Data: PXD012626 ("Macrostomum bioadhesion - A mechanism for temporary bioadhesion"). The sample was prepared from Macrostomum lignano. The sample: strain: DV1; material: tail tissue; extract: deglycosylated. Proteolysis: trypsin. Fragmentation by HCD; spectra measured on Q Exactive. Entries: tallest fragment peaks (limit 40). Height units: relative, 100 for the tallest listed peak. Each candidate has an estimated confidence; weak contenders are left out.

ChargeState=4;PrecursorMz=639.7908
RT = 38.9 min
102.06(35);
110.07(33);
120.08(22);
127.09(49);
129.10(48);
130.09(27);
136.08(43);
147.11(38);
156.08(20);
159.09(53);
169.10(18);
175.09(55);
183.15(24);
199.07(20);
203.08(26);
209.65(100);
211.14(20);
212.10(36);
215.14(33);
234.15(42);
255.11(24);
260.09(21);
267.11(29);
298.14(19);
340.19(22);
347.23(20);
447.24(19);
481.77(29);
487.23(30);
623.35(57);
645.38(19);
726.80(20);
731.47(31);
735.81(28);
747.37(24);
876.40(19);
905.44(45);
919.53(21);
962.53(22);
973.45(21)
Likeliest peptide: EHEFHESHPDGPALPNWEWNK (confidence 0.90)
Modified residues: none; Molecular formula: C116H154N32O35; Precursor error: +3.4 ppm; Explained intensity: 33%; Bond coverage: 6 of 20; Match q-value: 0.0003; Measured neutral mass: 2555.134 Da; Residues the ladder does not order: E1-H2, E3-A13, N16-E18, W19-N20
Peak identities: immonium W at 159.09, y1-H2O+ at 129.10, y1+ at 147.11, a1+ at 102.06, immonium H at 110.07, y7++ at 487.23, b2+ at 267.11, b13++ at 735.81, y1-NH3+ at 130.09, immonium F at 120.08, y7+ at 973.45, b13-H2O++ at 726.80, y6+ at 876.40, y3+ at 447.24